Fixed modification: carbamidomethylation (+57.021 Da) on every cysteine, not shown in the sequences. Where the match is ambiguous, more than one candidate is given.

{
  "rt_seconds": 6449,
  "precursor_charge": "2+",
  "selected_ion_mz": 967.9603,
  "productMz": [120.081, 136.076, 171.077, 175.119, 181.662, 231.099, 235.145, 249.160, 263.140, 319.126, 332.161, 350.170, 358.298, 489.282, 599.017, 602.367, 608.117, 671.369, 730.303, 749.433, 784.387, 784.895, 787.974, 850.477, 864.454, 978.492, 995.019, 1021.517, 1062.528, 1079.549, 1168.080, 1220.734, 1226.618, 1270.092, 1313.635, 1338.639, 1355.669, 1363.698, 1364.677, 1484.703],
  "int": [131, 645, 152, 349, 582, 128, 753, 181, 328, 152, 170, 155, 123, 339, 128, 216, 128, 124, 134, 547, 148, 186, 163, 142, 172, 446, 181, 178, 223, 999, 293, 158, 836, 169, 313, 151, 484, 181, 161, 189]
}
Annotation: 175.119 y1+ +R, 489.282 y4+ +NSL, 602.367 y5+ +I, 749.433 y6+ +F, 864.454 y7+ +D, 978.492 y8+ +N, 1079.549 y9+ +T, 1226.618 y10+ +F, 1355.669 y11+ +E, 1484.703 y12+ +E, 263.140 b2+ +YV, 350.170 b3+ +S, 1062.528 y9-NH3+, 1338.639 y11-NH3+, 784.387 y13-H2O++, 332.161 b3-H2O+, 235.145 a2+, 231.099 internal TE, 120.081 imm F, 136.076 imm Y, 784.895 y13-H2O++ iso1
Interpretation: YVSTEEFTNDFINSLR
Match confidence: 0.99
Elemental formula: C86H127N21O30
Calculated monoisotopic mass: 1933.9058 Da
Explained intensity: 68%
Backbone bonds with an ion: 12 of 15
Protein match: Chromosomal replication initiator protein DnaA (dnaA, P9WNW3)
Organism: Mycobacterium tuberculosis

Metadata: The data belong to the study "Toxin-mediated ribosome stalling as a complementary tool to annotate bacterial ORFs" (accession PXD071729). The sample originates from Mycobacterium tuberculosis H37Rv. The study uses induction of the ribosome-stalling toxin VapC4 in Mycobacterium tuberculosis to find newly synthesized proteins and help annotate open reading frames. A vapC4 expression plasmid was induced (or not) with anhydrotetracycline in a parental strain and a vapBC4 deletion strain, and nascent proteins were labelled and enriched. The proteins underwent trypsin digestion. MS used: Orbitrap Eclipse.